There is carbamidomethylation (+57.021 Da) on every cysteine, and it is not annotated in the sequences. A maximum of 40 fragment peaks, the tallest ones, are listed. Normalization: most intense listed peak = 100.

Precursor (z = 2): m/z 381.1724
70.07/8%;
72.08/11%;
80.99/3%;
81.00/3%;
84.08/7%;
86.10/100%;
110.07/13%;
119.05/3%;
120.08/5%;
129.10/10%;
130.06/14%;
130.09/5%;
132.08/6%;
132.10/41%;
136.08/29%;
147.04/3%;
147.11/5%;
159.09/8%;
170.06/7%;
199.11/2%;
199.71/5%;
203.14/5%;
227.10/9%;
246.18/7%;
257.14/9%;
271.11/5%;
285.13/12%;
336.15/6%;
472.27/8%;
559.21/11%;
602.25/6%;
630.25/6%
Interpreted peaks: y1 (132.10), y2 (203.14), b2 (285.13), b5 (559.21), b6 (630.25), a2 (257.14), a6 (602.25), imm(L/I) (86.10), imm(H) (110.07), imm(F) (120.08)
Proposed peptides:
1) HFCGGAL (85%)
2) none of these (15%)
PTMs: only the fixed ones; Chemical formula: C33H48N10O9S; Calculated mass: 760.3326 Da; Error: -3.1 ppm; Explained intensity: 56%; Bond coverage: 3 of 6; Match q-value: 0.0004; Cleavage: one end was not made by the enzyme

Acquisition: The sample was prepared from Homo sapiens. Sample details: material: neutrophil extracellular trap proteins (nuclease-released); treatment: PMA (phorbol 12-myristate 13-acetate); dose: 50 nM; time: 4 h stimulation; medium: RPMI 1640 with 2% human AB serum. For digestion, trypsin was used. The instrument was Q Exactive.